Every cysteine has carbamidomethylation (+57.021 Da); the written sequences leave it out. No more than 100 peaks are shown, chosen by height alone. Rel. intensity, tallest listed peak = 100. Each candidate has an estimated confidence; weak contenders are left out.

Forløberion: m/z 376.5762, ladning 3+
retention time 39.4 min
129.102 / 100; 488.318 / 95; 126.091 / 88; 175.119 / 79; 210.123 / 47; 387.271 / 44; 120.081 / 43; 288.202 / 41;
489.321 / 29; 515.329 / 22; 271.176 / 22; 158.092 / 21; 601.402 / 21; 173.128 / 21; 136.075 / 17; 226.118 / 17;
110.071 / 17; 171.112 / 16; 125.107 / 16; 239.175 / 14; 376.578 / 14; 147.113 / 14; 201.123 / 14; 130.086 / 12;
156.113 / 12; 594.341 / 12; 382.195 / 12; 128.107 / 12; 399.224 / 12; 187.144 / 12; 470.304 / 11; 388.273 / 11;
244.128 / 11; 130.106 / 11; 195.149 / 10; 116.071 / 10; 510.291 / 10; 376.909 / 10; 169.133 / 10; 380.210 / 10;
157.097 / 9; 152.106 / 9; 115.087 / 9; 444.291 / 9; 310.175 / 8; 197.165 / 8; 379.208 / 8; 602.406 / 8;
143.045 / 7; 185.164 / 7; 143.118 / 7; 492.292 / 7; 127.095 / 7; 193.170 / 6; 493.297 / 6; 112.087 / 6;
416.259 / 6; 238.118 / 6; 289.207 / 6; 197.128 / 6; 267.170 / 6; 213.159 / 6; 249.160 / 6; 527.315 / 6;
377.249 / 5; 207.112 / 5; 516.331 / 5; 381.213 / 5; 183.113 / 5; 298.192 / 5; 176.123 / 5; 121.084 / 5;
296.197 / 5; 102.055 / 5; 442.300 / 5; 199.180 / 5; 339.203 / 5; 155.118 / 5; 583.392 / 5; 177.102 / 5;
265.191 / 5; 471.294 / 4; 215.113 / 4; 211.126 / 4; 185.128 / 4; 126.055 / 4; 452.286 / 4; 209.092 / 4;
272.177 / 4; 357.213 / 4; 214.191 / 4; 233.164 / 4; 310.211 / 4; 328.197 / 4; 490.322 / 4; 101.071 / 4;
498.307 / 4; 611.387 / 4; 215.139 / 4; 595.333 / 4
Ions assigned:
mz,ion
175.12,y1 +R
288.20,y2 +L
387.27,y3 +V
488.32,y4 +T
601.40,y5 +L
171.11,b1 +(ac)-K
399.22,b3 +LD
527.32,b4 +K
158.09,y1-NH3
271.18,y2-NH3
470.30,y4-H2O
471.29,y4-NH3
583.39,y5-H2O
267.17,b2-NH3
382.20,b3-NH3
510.29,b4-NH3
143.12,a1
376.58,prec+++
357.21,int. LDK
442.30,int. KLTV
112.09,Imm-R-NH3
176.12,y1 iso1
272.18,y2-NH3 iso1
289.21,y2 iso1
376.91,prec+++ iso1
388.27,y3 iso1
489.32,y4 iso1
490.32,y4 iso2
602.41,y5 iso1
Candidate: (ac)-KLDKLTVLR
Match probability: 50%
Other possibilities: KLDK(ac)LTVLR (35%)
Too few site-determining ions to place the modification firmly.

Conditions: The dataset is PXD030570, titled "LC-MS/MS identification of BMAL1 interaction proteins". Taxon: Homo sapiens. Pull-down proteins separated by gel; bands excised and in-gel digested; nanoLC (Easy nLC 1000) coupled to Q Exactive, data-dependent acquisition, MS1 resolution 70,000, m/z 300–1600. Enzymatic digestion was performed using trypsin. Acquisition details: instrument Q Exactive, fragmentation HCD.